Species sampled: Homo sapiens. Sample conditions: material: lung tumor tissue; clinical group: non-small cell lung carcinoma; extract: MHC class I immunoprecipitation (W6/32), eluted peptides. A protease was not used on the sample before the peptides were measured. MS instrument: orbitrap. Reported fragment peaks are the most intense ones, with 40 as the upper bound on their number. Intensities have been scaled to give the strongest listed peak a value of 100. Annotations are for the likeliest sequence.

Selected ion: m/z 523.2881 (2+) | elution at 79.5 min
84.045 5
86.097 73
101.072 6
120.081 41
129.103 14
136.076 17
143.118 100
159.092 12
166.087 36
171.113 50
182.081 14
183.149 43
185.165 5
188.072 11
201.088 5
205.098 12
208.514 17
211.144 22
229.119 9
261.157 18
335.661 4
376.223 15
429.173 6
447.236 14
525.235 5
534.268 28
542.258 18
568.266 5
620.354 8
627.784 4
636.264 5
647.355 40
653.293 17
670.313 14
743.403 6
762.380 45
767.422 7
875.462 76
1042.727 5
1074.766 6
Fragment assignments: 261.157 -> y2 +NK; 447.236 -> y3 +W; 534.268 -> y4 +S; 647.355 -> y5 +L; 762.380 -> y6 +D; 875.462 -> y7 +L; 171.113 -> b2 +AV; 129.103 -> y1-H2O; 143.118 -> a2; 229.119 -> int(LD); 86.097 -> immonium L/I; 159.092 -> immonium W
First choice: AVLDLSWNK
Probability: 0.99
Chemical formula: C48H76N12O14
Calculated mass: 1044.5604 Da
Precursor error: +1.2 ppm
Cleavages seen: 6 of 8
Probable co-eluting peptide: AENNIQPIF/2 at m/z 523.27, with 166.087 -> y1; 201.088 -> b2; 376.223 -> y3; 429.173 -> b4; 542.258 -> b5; 670.313 -> b6